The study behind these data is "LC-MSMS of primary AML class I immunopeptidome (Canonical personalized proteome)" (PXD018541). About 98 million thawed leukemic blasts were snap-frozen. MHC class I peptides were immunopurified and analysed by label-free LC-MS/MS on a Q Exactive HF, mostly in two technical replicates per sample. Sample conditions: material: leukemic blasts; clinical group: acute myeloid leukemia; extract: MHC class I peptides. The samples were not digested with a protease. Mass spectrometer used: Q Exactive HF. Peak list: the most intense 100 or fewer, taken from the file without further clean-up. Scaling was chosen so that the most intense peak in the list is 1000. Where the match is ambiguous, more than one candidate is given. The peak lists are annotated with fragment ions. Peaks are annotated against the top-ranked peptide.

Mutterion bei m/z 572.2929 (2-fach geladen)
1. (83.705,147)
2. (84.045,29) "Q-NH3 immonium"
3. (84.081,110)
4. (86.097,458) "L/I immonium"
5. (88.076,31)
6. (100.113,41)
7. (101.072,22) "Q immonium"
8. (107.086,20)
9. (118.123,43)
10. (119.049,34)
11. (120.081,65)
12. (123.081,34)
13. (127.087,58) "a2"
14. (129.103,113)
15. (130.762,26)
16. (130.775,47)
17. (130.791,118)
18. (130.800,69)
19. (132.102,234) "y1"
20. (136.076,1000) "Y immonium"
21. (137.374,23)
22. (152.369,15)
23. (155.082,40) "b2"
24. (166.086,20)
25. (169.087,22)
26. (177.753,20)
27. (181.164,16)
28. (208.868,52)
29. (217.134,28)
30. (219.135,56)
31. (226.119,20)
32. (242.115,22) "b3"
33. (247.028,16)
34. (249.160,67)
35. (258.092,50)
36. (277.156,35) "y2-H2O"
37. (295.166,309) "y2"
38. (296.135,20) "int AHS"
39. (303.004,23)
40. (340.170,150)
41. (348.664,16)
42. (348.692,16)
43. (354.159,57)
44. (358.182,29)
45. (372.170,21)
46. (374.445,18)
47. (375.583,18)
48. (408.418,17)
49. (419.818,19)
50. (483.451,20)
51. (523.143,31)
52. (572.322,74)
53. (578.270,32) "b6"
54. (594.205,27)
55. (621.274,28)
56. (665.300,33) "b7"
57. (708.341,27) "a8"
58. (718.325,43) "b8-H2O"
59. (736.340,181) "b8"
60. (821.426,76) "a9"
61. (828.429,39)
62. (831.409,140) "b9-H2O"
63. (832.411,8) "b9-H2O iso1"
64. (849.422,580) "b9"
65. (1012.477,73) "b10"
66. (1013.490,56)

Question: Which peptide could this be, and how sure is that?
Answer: GPSQAHSALYL (0.99)

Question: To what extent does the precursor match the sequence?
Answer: The calculated m/z is 572.2933, so the error is -0.7 ppm.

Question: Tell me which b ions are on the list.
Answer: b2, b3, b6, b7, b8, b9 and b10.

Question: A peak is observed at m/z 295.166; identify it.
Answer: What appears at m/z 295.166 is y2, namely the last 2 residues (YL), charge 1+.

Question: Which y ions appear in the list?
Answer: y1 and y2.